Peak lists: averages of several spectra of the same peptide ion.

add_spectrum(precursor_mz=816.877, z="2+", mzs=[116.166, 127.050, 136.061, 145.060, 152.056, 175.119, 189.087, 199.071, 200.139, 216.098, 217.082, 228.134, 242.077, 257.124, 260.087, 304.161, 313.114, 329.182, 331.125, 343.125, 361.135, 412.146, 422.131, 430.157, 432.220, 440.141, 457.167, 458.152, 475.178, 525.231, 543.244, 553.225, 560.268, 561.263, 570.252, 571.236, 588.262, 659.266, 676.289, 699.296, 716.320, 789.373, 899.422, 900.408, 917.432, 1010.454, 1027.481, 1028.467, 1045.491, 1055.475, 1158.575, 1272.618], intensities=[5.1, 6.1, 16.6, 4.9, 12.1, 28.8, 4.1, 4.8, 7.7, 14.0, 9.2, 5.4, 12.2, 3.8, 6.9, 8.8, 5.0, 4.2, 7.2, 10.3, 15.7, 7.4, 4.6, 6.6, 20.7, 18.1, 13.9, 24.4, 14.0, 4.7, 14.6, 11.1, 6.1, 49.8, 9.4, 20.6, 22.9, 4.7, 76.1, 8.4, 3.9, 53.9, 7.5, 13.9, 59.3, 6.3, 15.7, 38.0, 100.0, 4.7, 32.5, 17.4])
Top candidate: GSDTNIQQLN[+0.9840]EQER (high, 99%)
PTMs: deamidation on N10
Chemical formula: C64H105N21O29
From protein: Hydrogenase-1 large chain (hyaB, P0ACD8)
Residues whose order the peaks leave open: G1-S2
Fragment matches:
- 127.050: b2-H2O
- 145.060: b2
- 175.119: y1
- 189.087: int. DT-CO
- 199.071: int. DT-H2O
- 200.139: int. NI-CO
- 216.098: int. TN
- 217.082: int. DT
- 228.134: int. NI
- 242.077: b3-H2O
- 257.124: int. QQ
- 260.087: b3
- 304.161: y2
- 313.114: int. DTN-H2O
- 329.182: int. TNI
- 331.125: int. DTN
- 343.125: b4-H2O
- 361.135: b4
- 432.220: y3
- 457.167: b5-H2O
- 458.152: b5-NH3
- 475.178: b5
- 543.244: y4-H2O
- 560.268: a6
- 561.263: y4
- 570.252: b6-H2O
- 571.236: b6-NH3
- 588.262: b6
- 659.266: y5-NH3
- 676.289: y5
- 699.296: b7-NH3
- 716.320: b7
- 789.373: y6
- 899.422: y7-H2O
- 900.408: y7-NH3
- 917.432: y7
- 1027.481: y8-H2O
- 1028.467: y8-NH3
- 1045.491: y8
- 1158.575: y9
- 1272.618: y10

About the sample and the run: organism=Escherichia coli. Fragmentation used: HCD.